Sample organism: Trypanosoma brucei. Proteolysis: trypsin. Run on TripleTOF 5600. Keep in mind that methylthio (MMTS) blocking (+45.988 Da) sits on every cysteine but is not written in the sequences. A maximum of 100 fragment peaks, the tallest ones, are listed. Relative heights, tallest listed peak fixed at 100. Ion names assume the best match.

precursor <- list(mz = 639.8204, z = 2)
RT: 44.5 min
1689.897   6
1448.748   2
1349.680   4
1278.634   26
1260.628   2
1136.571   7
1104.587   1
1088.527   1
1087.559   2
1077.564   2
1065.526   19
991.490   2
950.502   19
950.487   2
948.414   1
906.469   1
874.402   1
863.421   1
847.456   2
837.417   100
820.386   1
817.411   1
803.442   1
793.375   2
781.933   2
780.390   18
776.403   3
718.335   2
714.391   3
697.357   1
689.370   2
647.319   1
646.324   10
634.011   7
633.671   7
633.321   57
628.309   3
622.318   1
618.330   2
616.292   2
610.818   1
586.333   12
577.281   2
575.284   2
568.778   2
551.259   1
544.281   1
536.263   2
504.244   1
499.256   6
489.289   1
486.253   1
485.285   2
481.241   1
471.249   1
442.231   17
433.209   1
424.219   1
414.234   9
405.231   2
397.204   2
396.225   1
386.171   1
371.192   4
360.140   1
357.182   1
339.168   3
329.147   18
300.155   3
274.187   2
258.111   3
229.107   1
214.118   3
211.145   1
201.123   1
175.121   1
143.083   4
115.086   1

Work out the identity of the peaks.
175.12: y1; 274.19: y2; 405.23: y3; 536.26: y4; 633.32: y5; 780.39: y6; 837.42: y7; 950.50: y8; 1065.53: y9; 1136.57: y10; 568.78: y10++; 143.08: b2; 214.12: b3; 329.15: b4; 442.23: b5; 499.26: b6; 646.32: b7; 874.40: b9; 616.29: y5-NH3; 820.39: y7-NH3; 424.22: b5-H2O; 481.24: b6-H2O; 628.31: b7-H2O; 115.09: a2; 414.23: a5; 618.33: a7; 1278.63: p; 258.11: internal-AAD; 300.16: internal-ADI; 357.18: internal-ADIG; 360.14: internal-PMM; 371.19: internal-AADI; 433.21: internal-DIGF; 647.32: b7 iso1

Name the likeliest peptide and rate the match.
AAADIGFPMMVR
Confidence: confident

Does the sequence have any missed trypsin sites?
None present.